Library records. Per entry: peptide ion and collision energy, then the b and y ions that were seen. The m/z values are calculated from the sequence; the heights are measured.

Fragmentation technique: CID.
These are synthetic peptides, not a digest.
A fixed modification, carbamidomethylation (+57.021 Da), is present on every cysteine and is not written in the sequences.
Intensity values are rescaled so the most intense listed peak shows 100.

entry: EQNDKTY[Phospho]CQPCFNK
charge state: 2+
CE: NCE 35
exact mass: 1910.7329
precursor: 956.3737
mz,RA,Annotation
372.151,1,b3
408.224,6,y3
487.178,4,b4
568.255,6,y4
598.717,1,y8^2+
615.273,4,b5
649.241,2,y9^2+
665.308,100,y5
672.750,3,b10^2+
713.288,38,y10^2+
716.321,3,b6
770.802,5,y11^2+
793.366,6,y6
826.299,2,b12^2+
827.823,30,y12^2+
883.321,10,b13^2+
891.852,7,y13^2+
953.397,2,y7
1119.381,5,b8
1196.426,21,y8
1247.440,22,b9
1297.474,42,y9
1425.569,7,y10
1504.523,2,b11
1540.596,3,y11
1651.592,2,b12
1654.639,1,y12
1765.635,2,b13

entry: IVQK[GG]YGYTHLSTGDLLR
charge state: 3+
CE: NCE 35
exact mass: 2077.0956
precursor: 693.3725
mz,RA,Annotation
213.160,7,b2
288.203,2,y2
341.218,11,b3
401.287,15,y3
402.224,5,b6^2+
437.753,1,y8^2+
506.283,15,y9^2+
516.314,3,y4
534.280,5,b8^2+
556.807,8,y10^2+
573.336,16,y5
583.356,37,b4
602.809,10,b9^2+
638.338,25,y11^2+
659.351,29,b10^2+
666.849,77,y12^2+
674.383,31,y6
702.867,5,b11^2+
746.420,18,b5
748.381,63,y13^2+
753.391,9,b12^2+
761.415,49,y7
781.902,6,b13^2+
803.441,6,b6
839.415,14,b14^2+
869.450,100,y14^2+
874.499,18,y8
933.479,56,y15^2+
952.499,3,b16^2+
966.504,2,b7
983.013,11,y16^2+
1011.558,6,y9
1067.552,3,b8
1112.606,2,y10
1204.611,1,b9

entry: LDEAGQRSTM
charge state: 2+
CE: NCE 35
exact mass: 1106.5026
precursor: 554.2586
mz,RA,Annotation
229.118,42,b2
251.106,14,y2
338.138,8,y3
340.163,2,y6^2+
358.161,20,b3
375.682,1,y7^2+
385.693,5,b7^2+
429.198,38,b4
440.203,29,y8^2+
479.733,52,b9^2+
486.219,7,b5
494.239,35,y4
497.717,11,y9^2+
614.278,9,b6
622.298,21,y5
679.319,100,y6
750.356,59,y7
770.379,29,b7
857.411,26,b8
879.399,41,y8
958.459,28,b9
994.426,9,y9

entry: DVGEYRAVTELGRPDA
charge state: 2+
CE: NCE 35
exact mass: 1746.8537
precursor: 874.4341
mz,RA,Annotation
302.135,2,y3
515.257,2,y5
628.341,11,y6
674.354,31,y12^2+
720.331,4,b6
723.870,21,b13^2+
757.384,2,y7
767.386,4,y14^2+
772.397,26,b14^2+
791.368,1,b7
816.921,100,y15^2+
829.910,92,b15^2+
858.432,4,y8
890.437,2,b8
957.500,3,y9
1028.537,7,y10
1120.527,11,b10
1233.611,2,b11
1290.632,2,b12